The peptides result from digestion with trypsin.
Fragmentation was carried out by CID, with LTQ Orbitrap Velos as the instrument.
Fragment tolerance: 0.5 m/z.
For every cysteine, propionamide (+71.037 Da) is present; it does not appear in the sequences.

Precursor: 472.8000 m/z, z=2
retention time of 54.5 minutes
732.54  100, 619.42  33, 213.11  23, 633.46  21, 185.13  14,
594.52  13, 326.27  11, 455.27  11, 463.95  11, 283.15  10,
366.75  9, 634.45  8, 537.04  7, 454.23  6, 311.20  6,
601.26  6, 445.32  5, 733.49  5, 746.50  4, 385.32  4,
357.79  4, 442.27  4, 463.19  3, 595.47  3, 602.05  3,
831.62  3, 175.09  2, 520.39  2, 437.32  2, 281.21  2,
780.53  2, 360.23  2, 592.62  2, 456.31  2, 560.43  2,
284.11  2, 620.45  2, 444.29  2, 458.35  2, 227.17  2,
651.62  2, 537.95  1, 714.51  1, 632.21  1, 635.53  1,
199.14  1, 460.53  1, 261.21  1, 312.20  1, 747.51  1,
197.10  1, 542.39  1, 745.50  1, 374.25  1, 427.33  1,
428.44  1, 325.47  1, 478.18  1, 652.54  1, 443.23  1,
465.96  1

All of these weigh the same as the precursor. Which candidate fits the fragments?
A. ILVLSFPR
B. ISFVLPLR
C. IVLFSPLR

IVLFSPLR, candidate C. How many b and y ions does each candidate match? 5 for A, 4 for B and 9 for C.

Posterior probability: 99%
Peaks accounted for: y1 (175.09), a2 (185.13), b2 (213.11), b3 (326.27), y6-H2O++ (357.79), y6++ (366.75), y3 (385.32), a4 (445.32), y4-H2O (454.23), y4-NH3 or b4-H2O (455.27), prec-H2O++ (463.95), y5 (619.42), y5 isotope (620.45), y6 (732.54), y6 isotope (733.49), y7 (831.62)